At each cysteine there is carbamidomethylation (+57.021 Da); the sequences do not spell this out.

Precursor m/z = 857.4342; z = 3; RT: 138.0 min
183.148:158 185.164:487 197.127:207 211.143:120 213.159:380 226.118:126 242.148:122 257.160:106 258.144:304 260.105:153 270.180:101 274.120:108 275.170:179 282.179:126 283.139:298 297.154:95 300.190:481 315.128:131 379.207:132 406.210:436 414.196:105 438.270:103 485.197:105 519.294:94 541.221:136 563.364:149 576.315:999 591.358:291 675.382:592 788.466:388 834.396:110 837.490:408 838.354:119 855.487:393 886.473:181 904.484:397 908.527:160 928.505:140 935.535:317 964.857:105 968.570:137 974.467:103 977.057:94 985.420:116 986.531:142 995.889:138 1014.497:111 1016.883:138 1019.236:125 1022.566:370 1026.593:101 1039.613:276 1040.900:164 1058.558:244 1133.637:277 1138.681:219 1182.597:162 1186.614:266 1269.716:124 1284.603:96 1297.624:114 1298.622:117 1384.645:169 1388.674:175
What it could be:
#1 LVLQHPDTPGQSDCSFLVGLMQK (0.90)
Mods: only the fixed ones; Formula: C112H180N30O35S2; Theoretical neutral mass: 2569.2669 Da; Precursor mass error: +5.4 ppm; Explained intensity: 58%; Order not fixed by the main ion series: L1-V2, L3-H5, P6-T8, P9-G10, Q22-K23
Marked peaks: 185.164 a2, 213.159 b2, 242.148 internal LQ, 257.160 y2-H2O, 258.144 y2-NH3, 260.105 internal MQ, 270.180 internal LVG, 275.170 y2, 283.139 internal PGQ, 379.207 internal LQH, 406.210 y3, 485.197 internal PGQSD, 519.294 y4, 563.364 a5, 576.315 y5, 591.358 b5, 675.382 y6, 788.466 y7, 886.473 b8-H2O, 904.484 b8, 935.535 y8, 1022.566 y9, 1058.558 b10, 1182.597 y10, 1186.614 b11, 1297.624 y11, 1298.622 y11 iso1, 1384.645 y12, 1388.674 b13

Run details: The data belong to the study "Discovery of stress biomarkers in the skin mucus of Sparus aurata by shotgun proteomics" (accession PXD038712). Taxon: Sparus aurata. The sample: material: skin mucus; treatment: hypoxia. The sample was digested using trypsin. The measurements were made on Q Exactive.